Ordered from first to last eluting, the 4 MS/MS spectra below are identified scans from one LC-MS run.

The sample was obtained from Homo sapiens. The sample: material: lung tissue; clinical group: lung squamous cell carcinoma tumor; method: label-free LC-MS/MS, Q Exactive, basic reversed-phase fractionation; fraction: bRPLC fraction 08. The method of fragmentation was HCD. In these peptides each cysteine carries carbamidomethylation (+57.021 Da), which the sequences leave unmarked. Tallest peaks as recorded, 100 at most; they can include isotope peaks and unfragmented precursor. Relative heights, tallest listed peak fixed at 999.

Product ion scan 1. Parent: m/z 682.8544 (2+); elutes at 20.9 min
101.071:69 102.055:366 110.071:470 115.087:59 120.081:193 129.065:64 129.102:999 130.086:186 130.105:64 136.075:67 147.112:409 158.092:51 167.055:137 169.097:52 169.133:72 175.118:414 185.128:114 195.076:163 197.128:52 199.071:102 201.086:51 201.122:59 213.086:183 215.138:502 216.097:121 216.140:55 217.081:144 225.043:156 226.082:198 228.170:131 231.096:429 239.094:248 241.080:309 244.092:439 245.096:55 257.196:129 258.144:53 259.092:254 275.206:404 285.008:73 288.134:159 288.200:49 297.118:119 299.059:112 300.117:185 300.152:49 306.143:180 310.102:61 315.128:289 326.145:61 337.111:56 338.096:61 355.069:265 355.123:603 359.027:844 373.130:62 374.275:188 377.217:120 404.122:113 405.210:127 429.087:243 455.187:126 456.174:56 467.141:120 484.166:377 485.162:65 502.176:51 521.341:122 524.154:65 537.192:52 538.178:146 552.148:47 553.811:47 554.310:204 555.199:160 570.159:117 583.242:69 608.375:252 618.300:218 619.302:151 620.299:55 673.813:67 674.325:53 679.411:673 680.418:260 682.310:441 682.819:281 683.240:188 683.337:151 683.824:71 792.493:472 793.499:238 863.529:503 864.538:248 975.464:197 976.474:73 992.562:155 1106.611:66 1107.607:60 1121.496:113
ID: EENEAIASFVKK [99%]
Molecular formula: C60H97N15O21; Neutral mass: 1363.694 Da
Fragment annotation: {"147.112": "y1 +K", "275.206": "y2 +K", "374.275": "y3 +V", "521.341": "y4 +F", "608.375": "y5 +S", "679.411": "y6 +A", "792.493": "y7 +I", "863.529": "y8 +A", "992.562": "y9 +E", "1106.611": "y10 +N", "553.811": "y10 2+", "259.092": "b2 +EE", "373.130": "b3 +N", "502.176": "b4 +E", "129.102": "y1-H2O", "130.086": "y1-NH3", "257.196": "y2-H2O", "241.080": "b2-H2O", "355.123": "b3-H2O", "484.166": "b4-H2O", "555.199": "b5-H2O", "102.055": "a1", "231.096": "a2", "288.134": "int(ASF-H2O)", "297.118": "int(NEA-H2O)", "306.143": "int(ASF)", "315.128": "int(NEA)", "405.210": "int(ASFV)", "120.081": "imm(F)", "130.105": "y1-H2O isotope", "680.418": "y6 isotope", "793.499": "y7 isotope", "864.538": "y8 isotope", "1107.607": "y10 isotope"}

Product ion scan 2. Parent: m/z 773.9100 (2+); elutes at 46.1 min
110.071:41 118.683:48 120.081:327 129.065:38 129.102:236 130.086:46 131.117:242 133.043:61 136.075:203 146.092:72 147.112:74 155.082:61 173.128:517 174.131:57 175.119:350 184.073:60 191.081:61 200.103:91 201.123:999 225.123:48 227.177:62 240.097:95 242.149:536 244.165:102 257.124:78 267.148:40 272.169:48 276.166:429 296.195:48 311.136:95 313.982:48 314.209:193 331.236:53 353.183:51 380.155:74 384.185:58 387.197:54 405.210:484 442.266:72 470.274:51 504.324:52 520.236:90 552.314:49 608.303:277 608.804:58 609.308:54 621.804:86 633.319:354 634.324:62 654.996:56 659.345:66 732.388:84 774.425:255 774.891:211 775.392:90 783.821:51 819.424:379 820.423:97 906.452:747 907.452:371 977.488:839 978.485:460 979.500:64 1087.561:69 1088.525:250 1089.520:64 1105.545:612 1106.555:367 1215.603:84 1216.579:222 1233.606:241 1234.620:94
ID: SLLQQASSVLDETR [99%]
Molecular formula: C64H111N19O25; Protein: Activating signal cointegrator 1 complex subunit 2 (ASCC2, Q9H1I8); Neutral mass: 1545.805 Da
Fragment annotation: {"175.119": "y1 +R", "276.166": "y2 +T", "405.210": "y3 +E", "520.236": "y4 +D", "633.319": "y5 +L", "732.388": "y6 +V", "819.424": "y7 +S", "906.452": "y8 +S", "977.488": "y9 +A", "1105.545": "y10 +Q", "1233.606": "y11 +Q", "201.123": "b2 +SL", "314.209": "b3 +L", "442.266": "b4 +Q", "387.197": "y3-H2O", "1088.525": "y10-NH3", "1215.603": "y11-H2O", "1216.579": "y11-NH3", "608.303": "y11-H2O 2+", "296.195": "b3-H2O", "552.314": "b5-H2O", "173.128": "a2", "200.103": "int(QA)", "227.177": "int(LL)", "242.149": "int(LQ)", "257.124": "int(QQ)", "174.131": "a2 isotope", "608.804": "y11-H2O 2+ isotope", "609.308": "y11-H2O 2+ 2nd isotope", "634.324": "y5 isotope", "820.423": "y7 isotope", "907.452": "y8 isotope", "978.485": "y9 isotope", "1089.520": "y10-NH3 isotope", "1106.555": "y10 isotope", "1234.620": "y11 isotope"}

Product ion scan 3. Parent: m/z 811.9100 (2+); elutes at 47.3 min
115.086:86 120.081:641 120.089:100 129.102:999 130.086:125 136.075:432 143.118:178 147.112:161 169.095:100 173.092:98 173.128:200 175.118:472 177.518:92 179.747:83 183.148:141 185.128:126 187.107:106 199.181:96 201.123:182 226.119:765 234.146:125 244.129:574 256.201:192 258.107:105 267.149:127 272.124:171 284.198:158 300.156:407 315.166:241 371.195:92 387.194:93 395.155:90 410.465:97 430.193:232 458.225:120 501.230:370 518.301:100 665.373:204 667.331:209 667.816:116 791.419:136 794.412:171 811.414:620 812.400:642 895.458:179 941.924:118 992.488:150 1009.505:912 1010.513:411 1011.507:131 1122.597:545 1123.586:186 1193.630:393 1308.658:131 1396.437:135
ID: [+43.0058]-SLADAINTEFKNTR [99%]
Molecular formula: C68H111N21O25; Protein: Vimentin (VIM, P08670); Neutral mass: 1621.805 Da
Fragment annotation: {"175.118": "y1 +R", "518.301": "y4 +KNT", "665.373": "y5 +F", "794.412": "y6 +E", "895.458": "y7 +T", "1009.505": "y8 +N", "1122.597": "y9 +I", "1193.630": "y10 +A", "1308.658": "y11 +D", "244.129": "b2 +[+43.0058]-SL", "315.166": "b3 +A", "430.193": "b4 +D", "501.230": "b5 +A", "992.488": "y8-NH3", "226.119": "b2-H2O", "185.128": "int(LA)", "258.107": "int(ADA)", "300.156": "int(LAD)", "371.195": "int(LADA)", "458.225": "int(INTE)", "120.081": "imm(F)", "1010.513": "y8 isotope", "1011.507": "y8 2nd isotope"}

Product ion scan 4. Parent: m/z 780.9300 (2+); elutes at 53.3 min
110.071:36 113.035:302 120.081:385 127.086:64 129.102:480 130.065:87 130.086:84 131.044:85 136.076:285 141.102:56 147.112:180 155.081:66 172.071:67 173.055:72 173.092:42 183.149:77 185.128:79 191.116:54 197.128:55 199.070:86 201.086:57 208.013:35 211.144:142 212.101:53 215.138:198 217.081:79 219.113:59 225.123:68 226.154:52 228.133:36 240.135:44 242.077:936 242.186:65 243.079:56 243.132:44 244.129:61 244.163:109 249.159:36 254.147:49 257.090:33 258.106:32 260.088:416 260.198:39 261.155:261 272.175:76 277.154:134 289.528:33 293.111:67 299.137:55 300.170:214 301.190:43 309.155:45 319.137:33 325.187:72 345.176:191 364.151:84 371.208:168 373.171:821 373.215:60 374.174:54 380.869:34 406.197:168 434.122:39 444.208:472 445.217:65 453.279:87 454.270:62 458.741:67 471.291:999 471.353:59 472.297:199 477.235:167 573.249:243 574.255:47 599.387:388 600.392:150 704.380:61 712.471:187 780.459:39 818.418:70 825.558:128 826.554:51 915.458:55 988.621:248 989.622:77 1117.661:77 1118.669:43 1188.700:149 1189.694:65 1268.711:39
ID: [+43.0058]-SELAEYLIKPLNK [90%]
Molecular formula: C71H117N17O22; Protein: E3 UFM1-protein ligase 1 (UFL1, O94874); Neutral mass: 1559.845 Da
Fragment annotation: {"147.112": "y1 +K", "261.155": "y2 +N", "471.291": "y4 +PL", "599.387": "y5 +K", "712.471": "y6 +I", "825.558": "y7 +L", "988.621": "y8 +Y", "1117.661": "y9 +E", "1188.700": "y10 +A", "131.044": "b1 +[+43.0058]-S", "260.088": "b2 +E", "373.171": "b3 +L", "444.208": "b4 +A", "573.249": "b5 +E", "129.102": "y1-H2O", "130.086": "y1-NH3", "244.129": "y2-NH3", "453.279": "y4-H2O", "454.270": "y4-NH3", "242.077": "b2-H2O", "345.176": "a3", "173.092": "int(AE-CO)", "183.149": "int(PL-CO)", "185.128": "int(LA)", "201.086": "int(AE)", "211.144": "int(PL)", "215.138": "int(EL-CO)", "225.123": "int(EL-H2O)", "226.154": "int(KP)", "228.133": "int(LN)", "242.186": "int(IK)", "243.132": "int(EL)", "249.159": "int(YL-CO)", "277.154": "int(YL)", "293.111": "int(EY)", "325.187": "int(PLN)", "364.151": "int(AEY)", "406.197": "int(EYL)", "477.235": "int(LAEY)", "136.076": "imm(Y)", "243.079": "b2-H2O isotope", "374.174": "b3 isotope", "472.297": "y4 isotope", "574.255": "b5 isotope", "600.392": "y5 isotope", "989.622": "y8 isotope", "1118.669": "y9 isotope", "1189.694": "y10 isotope"}